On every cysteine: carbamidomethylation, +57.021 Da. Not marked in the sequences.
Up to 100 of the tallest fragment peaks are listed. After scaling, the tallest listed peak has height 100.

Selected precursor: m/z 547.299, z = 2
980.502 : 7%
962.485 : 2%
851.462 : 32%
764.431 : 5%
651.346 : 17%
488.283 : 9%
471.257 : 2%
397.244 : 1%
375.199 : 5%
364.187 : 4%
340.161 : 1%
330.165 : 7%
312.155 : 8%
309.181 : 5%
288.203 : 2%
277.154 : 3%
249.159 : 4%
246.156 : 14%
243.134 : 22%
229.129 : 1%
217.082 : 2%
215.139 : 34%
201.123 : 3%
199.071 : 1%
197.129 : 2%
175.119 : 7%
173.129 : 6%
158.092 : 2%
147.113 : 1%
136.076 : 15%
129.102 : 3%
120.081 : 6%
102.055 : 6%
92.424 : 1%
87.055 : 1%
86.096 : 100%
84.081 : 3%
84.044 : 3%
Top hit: IESLYIEAR [about even]; or IESLYLEAR [about even]
Leucine and isoleucine cannot be told apart here.
Observed mass: 1092.583 Da
Peak assignments under the best match: 86.096 (imm. L/I), 215.139 (a2), 851.462 (y7), 243.134 (b2), 651.346 (y5), 136.076 (imm. Y), 246.156 (y2), 488.283 (y4), 312.155 (b3-18), 980.502 (y8), 330.165 (b3), 175.119 (y1), 173.129 (SL-28 internal), 102.055 (imm. E), 375.199 (y3), 764.431 (y6), 249.159 (LY-28 internal), 364.187 (SLY internal), 84.044 (imm. E-18), 201.123 (SL internal), 277.154 (LY internal), 158.092 (y1-17), 471.257 (y4-17), 217.082 (ES internal), 229.129 (y2-17), 199.071 (ES-18 internal)

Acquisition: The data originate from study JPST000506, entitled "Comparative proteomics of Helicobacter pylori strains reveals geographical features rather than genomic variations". Sample details: organism: Helicobacter pylori. Enzymatic digestion was performed using trypsin.